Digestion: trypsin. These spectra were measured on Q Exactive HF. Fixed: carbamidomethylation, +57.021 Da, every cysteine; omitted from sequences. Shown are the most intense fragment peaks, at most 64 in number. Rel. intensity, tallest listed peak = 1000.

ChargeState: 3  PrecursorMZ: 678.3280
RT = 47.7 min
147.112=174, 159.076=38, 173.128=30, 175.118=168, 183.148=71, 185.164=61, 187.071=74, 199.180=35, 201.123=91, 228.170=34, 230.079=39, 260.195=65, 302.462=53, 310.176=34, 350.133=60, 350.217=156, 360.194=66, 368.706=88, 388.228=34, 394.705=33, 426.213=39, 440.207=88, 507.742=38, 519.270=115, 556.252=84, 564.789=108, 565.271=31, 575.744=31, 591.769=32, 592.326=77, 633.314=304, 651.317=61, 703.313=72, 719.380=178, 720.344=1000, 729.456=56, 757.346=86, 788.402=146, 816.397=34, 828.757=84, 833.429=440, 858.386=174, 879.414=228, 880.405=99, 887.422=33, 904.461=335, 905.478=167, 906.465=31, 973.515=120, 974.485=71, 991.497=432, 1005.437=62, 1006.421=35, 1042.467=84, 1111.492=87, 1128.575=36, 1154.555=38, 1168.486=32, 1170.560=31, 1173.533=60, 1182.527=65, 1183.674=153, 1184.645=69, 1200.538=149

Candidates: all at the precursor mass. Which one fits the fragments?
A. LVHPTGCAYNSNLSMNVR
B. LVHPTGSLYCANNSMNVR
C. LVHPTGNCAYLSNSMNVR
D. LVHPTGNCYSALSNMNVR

The answer is LVHPTGNCYSALSNMNVR, option D.

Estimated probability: 99%
Peak assignments:
ion	m/z
int. TG	159.076
int. LS-CO	173.128
y1	175.118
a2	185.164
int. LS	201.123
b3	350.217
b7 2+	360.194
y3	388.228
b8 2+	440.207
y4	519.270
b10-H2O 2+	556.252
b11-H2O 2+	591.769
y5	633.314
y6-NH3	703.313
b7	719.380
y6	720.344
y7-NH3	816.397
y7	833.429
b8	879.414
b16 2+	880.405
y8	904.461
y9	991.497
b9	1042.467
b10-H2O	1111.492
y10	1154.555
b11-H2O	1182.527
b11	1200.538
Apparently also in the isolation window: GEYM[+15.9949]TGDQFYK, charge 2, m/z 677.79; its peaks: y1 147.112, b2 187.071, y2 310.176, b3 350.133, y6 757.346, y8 1005.437, y9 1168.486